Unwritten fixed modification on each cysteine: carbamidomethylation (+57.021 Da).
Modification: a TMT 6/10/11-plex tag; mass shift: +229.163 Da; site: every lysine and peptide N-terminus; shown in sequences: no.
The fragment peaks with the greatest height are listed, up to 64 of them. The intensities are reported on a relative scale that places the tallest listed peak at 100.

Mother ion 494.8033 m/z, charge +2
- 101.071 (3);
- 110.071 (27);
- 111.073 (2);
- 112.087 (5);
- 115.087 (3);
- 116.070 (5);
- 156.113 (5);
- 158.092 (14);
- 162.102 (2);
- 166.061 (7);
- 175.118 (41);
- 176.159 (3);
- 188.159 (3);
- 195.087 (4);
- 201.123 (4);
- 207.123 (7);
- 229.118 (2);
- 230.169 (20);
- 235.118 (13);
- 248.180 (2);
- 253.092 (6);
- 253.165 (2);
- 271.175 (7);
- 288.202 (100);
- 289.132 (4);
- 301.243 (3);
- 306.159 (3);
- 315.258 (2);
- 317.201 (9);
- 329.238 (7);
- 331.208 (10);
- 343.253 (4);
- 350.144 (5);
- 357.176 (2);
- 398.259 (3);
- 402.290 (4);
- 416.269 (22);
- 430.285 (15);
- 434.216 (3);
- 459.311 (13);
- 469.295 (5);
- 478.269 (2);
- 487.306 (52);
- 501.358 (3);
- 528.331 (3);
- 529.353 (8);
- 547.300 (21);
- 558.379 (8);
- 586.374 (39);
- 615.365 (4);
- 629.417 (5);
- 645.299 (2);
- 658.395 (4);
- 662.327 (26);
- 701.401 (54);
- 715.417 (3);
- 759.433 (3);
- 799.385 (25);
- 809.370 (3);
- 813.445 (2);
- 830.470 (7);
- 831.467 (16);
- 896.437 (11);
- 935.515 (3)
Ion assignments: R-NH3 immonium at 112.087, y1-NH3 at 158.092, y1 at 175.118, int DL-CO at 201.123, int DL at 229.118, tag ion at 230.169, y2-NH3 at 271.175, y2 at 288.202, b1 at 317.201, a2 at 402.290, b2 at 430.285, a3 at 501.358, b3 at 529.353, a4 at 558.379, b4 at 586.374, b5 at 701.401
Match: SLVGDLR
Reliability: 95%
Alternatives: none
PTMs: only the fixed ones
Calculated mass: 987.5916 Da
Precursor error: +0.5 ppm
Bonds covered: 6 of 6
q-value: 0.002
Protein: Exocyst complex component 2 (NEMVEDRAFT_v1g247537, A7SUT6)
Species: Nematostella vectensis

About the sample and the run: The analysed material came from Nematostella vectensis. The proteins underwent trypsin digestion. Spectra were acquired on Q Exactive.